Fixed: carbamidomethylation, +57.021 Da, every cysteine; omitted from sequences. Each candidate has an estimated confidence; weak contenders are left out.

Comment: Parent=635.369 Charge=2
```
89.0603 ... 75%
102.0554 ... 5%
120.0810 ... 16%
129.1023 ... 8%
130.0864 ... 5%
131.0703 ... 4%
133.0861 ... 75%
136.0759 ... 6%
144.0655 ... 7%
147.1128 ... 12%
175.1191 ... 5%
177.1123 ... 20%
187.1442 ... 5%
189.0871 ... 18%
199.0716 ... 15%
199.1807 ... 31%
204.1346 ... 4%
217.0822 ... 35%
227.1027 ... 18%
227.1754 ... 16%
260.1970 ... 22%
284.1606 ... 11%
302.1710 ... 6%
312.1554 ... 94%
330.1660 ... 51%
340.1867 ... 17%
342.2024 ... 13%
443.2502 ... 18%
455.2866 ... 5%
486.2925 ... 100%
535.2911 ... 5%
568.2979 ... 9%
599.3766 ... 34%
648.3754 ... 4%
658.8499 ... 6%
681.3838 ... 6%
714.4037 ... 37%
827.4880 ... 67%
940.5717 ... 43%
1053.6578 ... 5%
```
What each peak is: 147.1128 y1 +K, 260.1970 y2 +I, 486.2925 y4 +PE, 599.3766 y5 +I, 714.4037 y6 +D, 827.4880 y7 +L, 940.5717 y8 +I, 1053.6578 y9 +I, 217.0822 b2 +DT, 330.1660 b3 +I, 443.2502 b4 +I, 129.1023 y1-H2O, 130.0864 y1-NH3, 199.0716 b2-H2O, 312.1554 b3-H2O, 189.0871 a2, 302.1710 a3, 199.1807 II-CO internal, 227.1027 PE internal, 227.1754 II internal, 340.1867 IPE internal, 342.2024 ILD internal, 455.2866 IILD internal, 102.0554 Imm-E
Candidate: DTIILDIPEIK
Confidence: 99%
Not ruled out: n/a
Calculated monoisotopic mass: 1268.7228 Da; Cleavages seen: 8 of 10; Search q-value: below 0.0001; Protein: Type VI secretion system tube protein Hcp (H16_B2432, Q0JYG0); Protein positions: 2-12

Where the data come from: Derived from Cupriavidus necator H16. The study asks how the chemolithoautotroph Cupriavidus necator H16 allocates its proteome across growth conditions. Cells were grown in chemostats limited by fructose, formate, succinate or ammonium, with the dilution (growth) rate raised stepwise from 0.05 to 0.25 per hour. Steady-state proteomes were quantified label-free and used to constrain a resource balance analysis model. Sample details: strain: H16 (DSM 428); genome: GCA_000009285.2; material: whole cells; setting: chemostat steady state; medium: minimal medium, ammonium limitation (fructose carbon source); dilution rate: 0.25 per hour. Enzymatic digestion was performed using trypsin. Instrument and fragmentation method: Q Exactive HF, HCD.